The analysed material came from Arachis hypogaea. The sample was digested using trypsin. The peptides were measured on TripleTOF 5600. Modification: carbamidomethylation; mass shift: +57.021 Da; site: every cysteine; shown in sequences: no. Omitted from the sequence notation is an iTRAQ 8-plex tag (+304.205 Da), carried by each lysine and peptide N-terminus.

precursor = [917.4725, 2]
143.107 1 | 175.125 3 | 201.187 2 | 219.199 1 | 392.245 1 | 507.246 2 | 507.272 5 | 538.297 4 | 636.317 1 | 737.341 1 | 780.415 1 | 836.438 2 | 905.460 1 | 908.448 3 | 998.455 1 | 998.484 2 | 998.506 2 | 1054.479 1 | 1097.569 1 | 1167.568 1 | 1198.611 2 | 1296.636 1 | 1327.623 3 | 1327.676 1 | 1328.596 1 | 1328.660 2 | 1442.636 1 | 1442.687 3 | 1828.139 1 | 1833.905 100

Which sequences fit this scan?
SDETVSMIESYLR (prob. 0.99)

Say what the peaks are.
538.297: y4, 780.415: y6, 998.506: y8, 1097.569: y9, 1198.611: y10, 1327.676: y11, 1442.687: y12, 392.245: b1, 507.272: b2, 636.317: b3, 836.438: b5, 1167.568: b8, 1296.636: b9, 905.460: b6-H2O, 908.448: p-H2O(2+)

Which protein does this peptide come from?
Aconitate hydratase (Ahy_Scaffold1g107159, A0A444WUR2), residues 332 to 344.

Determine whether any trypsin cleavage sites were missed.
None were missed.

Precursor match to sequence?
The computed m/z is 917.4639; the error is therefore +9.4 ppm.